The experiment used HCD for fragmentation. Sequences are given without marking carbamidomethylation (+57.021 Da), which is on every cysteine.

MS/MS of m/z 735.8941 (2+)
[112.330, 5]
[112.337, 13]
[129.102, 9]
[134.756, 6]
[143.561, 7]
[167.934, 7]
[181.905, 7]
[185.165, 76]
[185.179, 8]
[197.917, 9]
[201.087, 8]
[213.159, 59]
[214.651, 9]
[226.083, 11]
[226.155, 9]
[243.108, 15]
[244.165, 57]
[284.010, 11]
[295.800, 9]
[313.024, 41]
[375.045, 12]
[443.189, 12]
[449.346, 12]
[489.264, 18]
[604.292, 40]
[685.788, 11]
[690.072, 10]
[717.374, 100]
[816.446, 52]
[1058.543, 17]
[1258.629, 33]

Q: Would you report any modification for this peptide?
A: Negative.

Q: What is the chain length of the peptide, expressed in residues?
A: Residue count: 14.

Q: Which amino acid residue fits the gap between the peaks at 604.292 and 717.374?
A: They sit 113.082 apart, and that matches leucine or isoleucine (L/I) (residue mass 113.084).

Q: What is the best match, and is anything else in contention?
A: VLAENQVLDSSAPK
P(correct): 0.99

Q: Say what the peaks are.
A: y2 244.165, y5 489.264, y6 604.292, y7 717.374, y8 816.446, y10 1058.543, y12 1258.629, b2 213.159, y1-H2O 129.102, y2-H2O 226.155, a2 185.165, internal AE 201.087, internal NQ 243.108, internal AENQ 443.189

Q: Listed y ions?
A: y2, y5, y6, y7, y8, y10 and y12.

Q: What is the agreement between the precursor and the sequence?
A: The m/z should be 735.8936 in theory, so the error is +0.7 ppm.